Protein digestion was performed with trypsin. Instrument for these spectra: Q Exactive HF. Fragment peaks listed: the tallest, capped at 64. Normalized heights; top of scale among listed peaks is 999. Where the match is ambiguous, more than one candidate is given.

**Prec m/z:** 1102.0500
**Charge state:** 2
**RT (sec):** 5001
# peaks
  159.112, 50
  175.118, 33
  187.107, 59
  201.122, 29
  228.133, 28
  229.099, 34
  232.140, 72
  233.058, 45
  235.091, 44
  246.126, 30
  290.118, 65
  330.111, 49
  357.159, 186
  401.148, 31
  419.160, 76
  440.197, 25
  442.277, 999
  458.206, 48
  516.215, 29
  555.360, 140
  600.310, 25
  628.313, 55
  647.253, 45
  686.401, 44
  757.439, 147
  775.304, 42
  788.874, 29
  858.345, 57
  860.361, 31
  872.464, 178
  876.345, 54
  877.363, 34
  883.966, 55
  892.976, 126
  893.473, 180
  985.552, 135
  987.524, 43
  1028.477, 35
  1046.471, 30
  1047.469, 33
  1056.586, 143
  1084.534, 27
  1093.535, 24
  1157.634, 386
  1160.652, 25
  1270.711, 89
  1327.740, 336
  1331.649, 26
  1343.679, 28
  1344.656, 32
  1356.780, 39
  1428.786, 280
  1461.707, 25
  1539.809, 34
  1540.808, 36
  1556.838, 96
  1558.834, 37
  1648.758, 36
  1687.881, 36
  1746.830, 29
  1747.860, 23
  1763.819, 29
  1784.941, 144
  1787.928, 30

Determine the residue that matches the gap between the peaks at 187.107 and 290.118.
The residue matching the gap of 103.011 is cysteine (C), residue mass 103.009.

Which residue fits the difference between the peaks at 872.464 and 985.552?
With a residue mass of 113.084, leucine or isoleucine (L/I) matches the gap of 113.088.

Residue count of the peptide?
The peptide is 21 residues long.

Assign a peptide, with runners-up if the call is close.
- SVCEPMQTGITAIDAMIPIGR (0.99)

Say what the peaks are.
a2: 159.112
y1: 175.118
b2: 187.107
internal-PM: 229.099
y2: 232.140
internal-CE: 233.058
b3: 290.118
internal-CEP: 330.111
internal-PMQ: 357.159
b4-H2O: 401.148
b4: 419.160
y4: 442.277
internal-PMQT: 458.206
b5: 516.215
y5: 555.360
internal-PMQTGI: 628.313
b6: 647.253
y6: 686.401
y7: 757.439
b7: 775.304
b8-H2O: 858.345
y8: 872.464
y17-H2O²⁺: 883.966
y17²⁺: 892.976
y17²⁺ iso1: 893.473
y9: 985.552
b10: 1046.471
b10 iso1: 1047.469
y10: 1056.586
prec-NH3²⁺: 1093.535
y11: 1157.634
y12: 1270.711
y13: 1327.740
y14: 1428.786
y15-NH3: 1539.809
y15-NH3 iso1: 1540.808
y15: 1556.838
y16: 1687.881
y17: 1784.941

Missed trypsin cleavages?
Missed cleavages: none.